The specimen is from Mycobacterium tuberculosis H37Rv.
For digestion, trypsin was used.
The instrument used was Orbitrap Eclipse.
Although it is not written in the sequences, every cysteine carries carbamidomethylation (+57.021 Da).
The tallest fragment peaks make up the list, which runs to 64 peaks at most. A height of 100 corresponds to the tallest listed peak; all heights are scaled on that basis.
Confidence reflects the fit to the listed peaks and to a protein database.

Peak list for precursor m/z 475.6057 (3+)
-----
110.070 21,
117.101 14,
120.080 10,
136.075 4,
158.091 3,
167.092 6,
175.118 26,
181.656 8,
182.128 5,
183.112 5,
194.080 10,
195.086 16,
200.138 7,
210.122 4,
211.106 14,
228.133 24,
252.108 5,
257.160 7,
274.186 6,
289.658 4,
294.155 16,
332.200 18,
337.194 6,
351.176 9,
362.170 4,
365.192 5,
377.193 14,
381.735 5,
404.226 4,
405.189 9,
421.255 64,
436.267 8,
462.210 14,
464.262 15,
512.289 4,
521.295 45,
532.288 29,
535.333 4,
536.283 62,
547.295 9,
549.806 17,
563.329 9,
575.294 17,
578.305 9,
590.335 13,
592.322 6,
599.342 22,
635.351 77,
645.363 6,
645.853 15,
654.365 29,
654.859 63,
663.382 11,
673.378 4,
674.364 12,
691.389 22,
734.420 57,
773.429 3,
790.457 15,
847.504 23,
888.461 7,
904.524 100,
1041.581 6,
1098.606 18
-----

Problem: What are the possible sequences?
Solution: VQVGHGLVVDFVR (0.99)

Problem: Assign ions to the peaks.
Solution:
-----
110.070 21 imm(H),
117.101 14 ?,
120.080 10 imm(F),
136.075 4 ?,
158.091 3 y1-NH3+,
167.092 6 int(GH-CO),
175.118 26 y1+,
181.656 8 ?,
182.128 5 ?,
183.112 5 ?,
194.080 10 ?,
195.086 16 int(GH),
200.138 7 a2+,
210.122 4 b2-H2O+,
211.106 14 b2-NH3+,
228.133 24 b2+,
252.108 5 int(GHG),
257.160 7 y2-NH3+,
274.186 6 y2+,
289.658 4 b6++,
294.155 16 int(VGH),
332.200 18 ?,
337.194 6 b7-H2O++,
351.176 9 int(VGHG),
362.170 4 int(VDF),
365.192 5 int(GHGL),
377.193 14 ?,
381.735 5 ?,
404.226 4 y3-NH3+,
405.189 9 ?,
421.255 64 y3+,
436.267 8 ?,
462.210 14 ?,
464.262 15 ?,
512.289 4 y9-H2O++,
521.295 45 y9++,
532.288 29 ?,
535.333 4 ?,
536.283 62 y4+,
547.295 9 ?,
549.806 17 y10++,
563.329 9 ?,
575.294 17 ?,
578.305 9 b6+,
590.335 13 y11-H2O++,
592.322 6 ?,
599.342 22 y11++,
635.351 77 y5+,
645.363 6 ?,
645.853 15 ?,
654.365 29 y12-H2O++,
654.859 63 y12-NH3++,
663.382 11 ?,
673.378 4 b7-H2O+,
674.364 12 b7-NH3+,
691.389 22 b7+,
734.420 57 y6+,
773.429 3 b8-NH3+,
790.457 15 b8+,
847.504 23 y7+,
888.461 7 ?,
904.524 100 y8+,
1041.581 6 y9+,
1098.606 18 y10+
-----

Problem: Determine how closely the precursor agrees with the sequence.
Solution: The calculated m/z is 475.6051, so the error is +1.2 ppm.

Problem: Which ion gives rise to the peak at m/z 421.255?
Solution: At m/z 421.255: y3+, corresponding to the last 3 residues (FVR), charge 1+.

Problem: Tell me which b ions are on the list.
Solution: b2, b6, b7 and b8.